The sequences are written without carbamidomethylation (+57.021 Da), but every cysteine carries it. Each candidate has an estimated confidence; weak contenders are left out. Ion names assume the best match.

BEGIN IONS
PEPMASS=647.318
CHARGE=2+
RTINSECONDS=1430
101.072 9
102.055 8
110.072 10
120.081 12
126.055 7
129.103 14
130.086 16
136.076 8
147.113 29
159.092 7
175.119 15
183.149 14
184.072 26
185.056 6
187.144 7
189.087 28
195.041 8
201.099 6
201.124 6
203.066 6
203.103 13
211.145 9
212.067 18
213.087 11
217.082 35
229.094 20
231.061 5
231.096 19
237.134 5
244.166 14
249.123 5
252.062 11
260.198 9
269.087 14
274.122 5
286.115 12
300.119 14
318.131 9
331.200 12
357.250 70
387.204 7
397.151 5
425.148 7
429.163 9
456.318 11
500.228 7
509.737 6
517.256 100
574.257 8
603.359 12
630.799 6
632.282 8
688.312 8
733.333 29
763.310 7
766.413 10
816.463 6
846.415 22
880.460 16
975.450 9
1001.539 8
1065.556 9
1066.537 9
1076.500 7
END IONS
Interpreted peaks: 101.072 imm. Q, 129.103 y1-H2O, 130.086 y1-NH3, 136.076 imm. Y, 147.113 y1, 201.099 a2, 212.067 b2-NH3, 229.094 b2, 260.198 y2, 269.087 b3-NH3, 286.115 b3, 357.250 y3, 397.151 b4-NH3, 425.148 internal NYM(ox), 456.318 y4, 603.359 y5, 766.413 y6, 816.463 y7-CH4SO, 880.460 y7, 1001.539 y9-CH4SO
Potential peptides:
1) NNGQNYM(ox)VPIK [99%]
Elemental formula: C55H88N16O18S
Calculated mass: 1292.6183 Da
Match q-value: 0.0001
Probably co-isolated: SETELTDPNMR, 2+, precursor 646.79. Ions: 175.119 y1, 217.082 b2, 318.131 b3, 517.256 y4, 632.282 y5, 733.333 y6, 846.415 y7, 1076.500 y9

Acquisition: The protease here was trypsin. Acquired with HCD fragmentation.